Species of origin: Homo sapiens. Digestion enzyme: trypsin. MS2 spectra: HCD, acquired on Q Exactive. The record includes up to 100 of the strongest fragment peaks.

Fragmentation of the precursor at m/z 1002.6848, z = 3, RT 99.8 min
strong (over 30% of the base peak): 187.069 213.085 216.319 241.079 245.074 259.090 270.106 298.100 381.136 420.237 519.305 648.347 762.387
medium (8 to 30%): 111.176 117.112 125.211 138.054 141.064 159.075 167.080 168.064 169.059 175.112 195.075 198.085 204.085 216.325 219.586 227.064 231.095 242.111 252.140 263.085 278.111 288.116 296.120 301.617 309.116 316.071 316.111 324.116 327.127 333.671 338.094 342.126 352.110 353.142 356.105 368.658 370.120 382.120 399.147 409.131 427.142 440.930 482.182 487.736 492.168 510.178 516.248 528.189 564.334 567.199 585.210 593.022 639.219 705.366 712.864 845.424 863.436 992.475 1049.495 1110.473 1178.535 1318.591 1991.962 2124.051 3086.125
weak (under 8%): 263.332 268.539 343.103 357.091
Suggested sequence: [TMTpro]-DVEGGTEGEGT[Phospho]EEGEET[Phospho]EGEEEED
How sure: highly likely
Mods: a TMTpro tag on the N-terminus, phosphorylation on T11 and phosphorylation on T17
Calculated monoisotopic mass: 3005.0556 Da
Explained intensity: 34%
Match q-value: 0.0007
Neutral mass: 3005.033 Da
Explained peaks: 245.074 is y2-H2O, 263.085 is y2, 270.106 is internal-GTE-H2O, 288.116 is internal-GTE, 298.100 is internal-EGE-H2O, 316.111 is internal-EGE, 420.237 is b1, 519.305 is b2, 648.347 is b3, 705.366 is b4, 762.387 is b5, 845.424 is b6-H2O, 863.436 is b6, 992.475 is b7, 1049.495 is b8, 1178.535 is b9, 1318.591 is b11-H3PO4